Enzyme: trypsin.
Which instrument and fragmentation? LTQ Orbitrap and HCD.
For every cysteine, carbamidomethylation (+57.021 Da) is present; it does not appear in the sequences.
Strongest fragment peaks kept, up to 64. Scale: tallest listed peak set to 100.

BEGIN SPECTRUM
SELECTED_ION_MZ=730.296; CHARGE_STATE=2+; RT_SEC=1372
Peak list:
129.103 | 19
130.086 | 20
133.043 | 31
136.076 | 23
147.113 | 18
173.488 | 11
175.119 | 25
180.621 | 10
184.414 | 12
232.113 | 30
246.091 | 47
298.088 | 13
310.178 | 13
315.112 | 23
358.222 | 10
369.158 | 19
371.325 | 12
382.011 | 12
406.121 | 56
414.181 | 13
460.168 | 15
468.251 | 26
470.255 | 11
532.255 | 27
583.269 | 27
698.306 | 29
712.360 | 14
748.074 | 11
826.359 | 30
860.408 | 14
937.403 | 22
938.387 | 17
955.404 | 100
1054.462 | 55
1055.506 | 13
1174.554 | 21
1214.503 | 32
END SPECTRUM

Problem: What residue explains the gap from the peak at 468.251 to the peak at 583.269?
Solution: Observed difference: 115.018. Matching residue: aspartate (D). Residue mass: 115.027.

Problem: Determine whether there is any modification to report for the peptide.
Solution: No, none.

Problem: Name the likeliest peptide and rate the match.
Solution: MNCVEQDDGTYK, probability 0.99

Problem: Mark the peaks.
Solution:
ion	m/z
y1-H2O	129.103
y1-NH3	130.086
imm. C(cam)	133.043
imm. Y	136.076
y1	147.113
b2	246.091
y2	310.178
b3	406.121
y4	468.251
y5	583.269
y6	698.306
y7	826.359
y8-H2O	937.403
y8-NH3	938.387
y8	955.404
y9	1054.462
y10	1214.503

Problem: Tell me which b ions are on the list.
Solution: b2 and b3.

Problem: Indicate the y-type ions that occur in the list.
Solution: y1, y2, y4, y5, y6, y7, y8, y9 and y10.

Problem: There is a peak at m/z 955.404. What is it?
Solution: That's y8 at m/z 955.404, in other words the last 8 residues (EQDDGTYK), charge 1+.